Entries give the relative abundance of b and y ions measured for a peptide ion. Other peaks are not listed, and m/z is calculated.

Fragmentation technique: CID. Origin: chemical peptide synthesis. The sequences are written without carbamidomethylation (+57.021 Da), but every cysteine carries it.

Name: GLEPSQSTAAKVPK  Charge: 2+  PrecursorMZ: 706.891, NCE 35
244.166 9 y2
343.234 4 y3
465.274 2 y9(2+)
471.329 3 y4
508.790 2 y10(2+)
542.366 3 y5
557.317 100 y11(2+)
613.403 9 y6
621.838 12 y12(2+)
633.838 1 b13(2+)
678.380 3 y13(2+)
699.331 5 b7
714.451 2 y7
801.483 7 y8
871.416 3 b9
929.541 3 y9
942.453 2 b10
1016.573 1 y10
1070.548 3 b11
1113.626 16 y11
1169.616 23 b12